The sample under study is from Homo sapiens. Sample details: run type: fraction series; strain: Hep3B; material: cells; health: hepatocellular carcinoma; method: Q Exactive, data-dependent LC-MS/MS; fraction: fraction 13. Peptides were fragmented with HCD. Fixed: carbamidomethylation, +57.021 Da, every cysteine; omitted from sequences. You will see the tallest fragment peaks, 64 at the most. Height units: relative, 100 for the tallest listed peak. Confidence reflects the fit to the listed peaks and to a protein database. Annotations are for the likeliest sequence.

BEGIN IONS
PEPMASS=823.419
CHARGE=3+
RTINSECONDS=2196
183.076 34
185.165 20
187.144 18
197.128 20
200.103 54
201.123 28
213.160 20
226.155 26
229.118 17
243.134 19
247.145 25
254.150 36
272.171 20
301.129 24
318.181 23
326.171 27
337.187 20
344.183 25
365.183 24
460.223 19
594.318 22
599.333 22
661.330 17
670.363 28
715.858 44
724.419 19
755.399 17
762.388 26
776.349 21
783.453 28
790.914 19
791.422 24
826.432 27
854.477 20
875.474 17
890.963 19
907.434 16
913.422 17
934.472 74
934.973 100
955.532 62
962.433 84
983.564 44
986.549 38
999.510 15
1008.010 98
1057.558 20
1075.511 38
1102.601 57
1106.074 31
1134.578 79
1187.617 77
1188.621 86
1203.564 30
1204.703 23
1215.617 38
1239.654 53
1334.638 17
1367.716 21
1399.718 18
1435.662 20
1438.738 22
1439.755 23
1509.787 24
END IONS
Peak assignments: {"183.076": "b2-NH3", "197.128": "internal PV", "200.103": "b2", "247.145": "internal VF", "254.150": "internal GPV", "272.171": "y2", "599.333": "y5", "670.363": "y6", "755.399": "y14++", "783.453": "y7", "790.914": "y15++", "791.422": "y15++ M+1", "826.432": "y16++", "854.477": "y8", "890.963": "y17++", "934.472": "y18++", "934.973": "b19++", "955.532": "y9", "999.510": "y19-NH3++", "1008.010": "y19++", "1057.558": "y20++", "1102.601": "y10", "1106.074": "y21++", "1134.578": "y22++", "1239.654": "y11", "1367.716": "y12", "1438.738": "y13", "1509.787": "y14"}
First choice: AQGPVFSEAAAAQHFTALAQAQPR isolated at M+1, probability 0.90
Calculated monoisotopic mass: 2466.2404 Da
Explained intensity: 50%
Observed mass: 2467.235 Da (M+1 peak)
Stretches of unproven order: A1-Q2, Q20-Q22, P23-R24